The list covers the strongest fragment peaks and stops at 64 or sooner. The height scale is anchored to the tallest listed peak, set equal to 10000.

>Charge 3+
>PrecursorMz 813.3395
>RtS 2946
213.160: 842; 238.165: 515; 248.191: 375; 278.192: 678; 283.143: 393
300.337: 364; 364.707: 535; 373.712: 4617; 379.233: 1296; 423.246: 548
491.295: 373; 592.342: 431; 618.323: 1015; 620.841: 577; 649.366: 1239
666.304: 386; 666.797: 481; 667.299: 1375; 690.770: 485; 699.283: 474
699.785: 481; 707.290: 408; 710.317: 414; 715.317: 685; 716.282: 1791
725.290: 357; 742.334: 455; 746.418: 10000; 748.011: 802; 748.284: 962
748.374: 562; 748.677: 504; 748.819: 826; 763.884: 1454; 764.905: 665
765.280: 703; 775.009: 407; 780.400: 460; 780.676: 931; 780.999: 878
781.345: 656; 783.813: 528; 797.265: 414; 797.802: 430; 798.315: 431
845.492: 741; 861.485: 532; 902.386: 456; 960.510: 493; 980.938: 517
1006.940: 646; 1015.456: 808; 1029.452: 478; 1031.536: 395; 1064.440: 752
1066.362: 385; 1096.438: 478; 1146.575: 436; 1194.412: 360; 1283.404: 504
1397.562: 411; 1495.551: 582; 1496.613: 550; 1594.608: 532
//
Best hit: VLS[+79.9663]DS[+79.9663]EDEEKDADVPGTSTRK
Est. probability: 99%
Explained intensity: 48% | Source protein: PH-interacting protein (PHIP, Q8WWQ0) | Residues the ladder does not order: V1-L2, S3-K10, D11-A12, S18-K21
Assignments:
  746.418 y7+
  373.712 y7++
  649.366 y6+
  748.284 b13-H3PO4++
  780.676 precursor-H3PO4+++
  213.160 b2+
  1064.440 y19-H3PO4++
  845.492 y8+
  1495.551 b13-H3PO4+
  423.246 y8++
  364.707 y7-H2O++
  1594.608 b14-H3PO4+
  980.938 y18-H3PO4++
  960.510 y9+
  690.770 b12-H3PO4++
  1146.575 y11+
  592.342 y5+
  797.265 b13++
  1066.362 b9-H3PO4+
  491.295 y4+

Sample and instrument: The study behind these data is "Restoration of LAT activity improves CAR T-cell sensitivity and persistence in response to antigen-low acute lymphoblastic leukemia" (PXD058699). Derived from Homo sapiens. The peptides result from digestion with trypsin. MS/MS on Q Exactive HF-X, fragmentation by HCD.